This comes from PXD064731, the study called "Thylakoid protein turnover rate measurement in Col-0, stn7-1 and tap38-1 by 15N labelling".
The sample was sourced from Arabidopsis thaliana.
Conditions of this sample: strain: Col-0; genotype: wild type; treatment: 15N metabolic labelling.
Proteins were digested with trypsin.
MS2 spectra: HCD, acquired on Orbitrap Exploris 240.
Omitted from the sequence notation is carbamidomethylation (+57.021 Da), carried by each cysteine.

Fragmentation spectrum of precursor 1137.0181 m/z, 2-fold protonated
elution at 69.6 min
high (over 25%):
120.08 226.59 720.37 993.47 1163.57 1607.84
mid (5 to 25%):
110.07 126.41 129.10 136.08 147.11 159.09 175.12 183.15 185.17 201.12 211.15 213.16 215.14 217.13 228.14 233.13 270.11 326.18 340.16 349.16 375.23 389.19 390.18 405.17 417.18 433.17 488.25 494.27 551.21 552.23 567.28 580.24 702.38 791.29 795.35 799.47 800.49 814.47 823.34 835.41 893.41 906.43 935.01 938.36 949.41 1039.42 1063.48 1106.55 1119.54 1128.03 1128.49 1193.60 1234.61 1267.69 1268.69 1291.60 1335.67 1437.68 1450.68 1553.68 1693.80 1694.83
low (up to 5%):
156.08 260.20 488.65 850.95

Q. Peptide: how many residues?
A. It has 21 residues.

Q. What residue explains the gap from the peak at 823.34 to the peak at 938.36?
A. That is a gap of 115.02, so it matches aspartate (D) (residue mass 115.03).

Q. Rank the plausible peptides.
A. FPGDYGWDTAGLSADPETFAR
Probability: 99%
Not ruled out: none

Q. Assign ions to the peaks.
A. 120.08: F immonium | 136.08: Y immonium | 159.09: W immonium | 175.12: y1 | 201.12: internal-LS | 217.13: a2 | 270.11: internal-PGD | 417.18: b4 | 433.17: internal-PGDY | 494.27: y4 | 580.24: b5 | 720.37: y6 | 795.35: a7 | 823.34: b7 | 835.41: y7 | 906.43: y8 | 938.36: b8 | 993.47: y9 | 1039.42: b9 | 1063.48: y20^2 | 1106.55: y10 | 1128.49: precursor-NH3^2 | 1163.57: y11 | 1234.61: y12 | 1335.67: y13 | 1450.68: y14 | 1553.68: b15 | 1693.80: y16

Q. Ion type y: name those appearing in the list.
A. y1, y4, y6, y7, y8, y9, y10, y11, y12, y13, y14, y16 and y20.

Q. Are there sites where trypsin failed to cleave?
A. No, none.

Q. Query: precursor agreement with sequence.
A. Against the calculated m/z of 1137.0109, the error is +6.3 ppm.